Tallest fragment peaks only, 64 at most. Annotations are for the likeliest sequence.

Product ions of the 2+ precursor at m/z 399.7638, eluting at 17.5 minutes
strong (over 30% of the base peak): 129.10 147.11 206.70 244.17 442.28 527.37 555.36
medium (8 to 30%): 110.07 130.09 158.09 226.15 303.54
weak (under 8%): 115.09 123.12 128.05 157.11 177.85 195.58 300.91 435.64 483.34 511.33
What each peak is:
ion	m/z
a5	527.37
y2	244.17
b5	555.36
y1-18	129.10
b4	442.28
y1	147.11
y2-18	226.15
y1-17	130.09
y5-18	511.33
Candidates, best first:
* RIATLPK (95%)
Modified residues: none
Calculated mass: 797.5123 Da
Matched intensity: 67%
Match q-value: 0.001
Residues the ladder does not order: R1-T4

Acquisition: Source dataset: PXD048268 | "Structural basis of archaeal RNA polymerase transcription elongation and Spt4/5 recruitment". The sample was taken from Pyrococcus furiosus. The sample: strain: HisOnly; material: His-tag affinity eluate from cell lysate; genotype: plasmid expressing 6xHis-tag only; treatment: pulldown bait: His-tag only (control); time: 12 hours growth; medium: half-strength SME with yeast extract, peptone, pyruvate; setting: 95 °C, anaerobic. For digestion, trypsin was used. MS used: Q Exactive HF.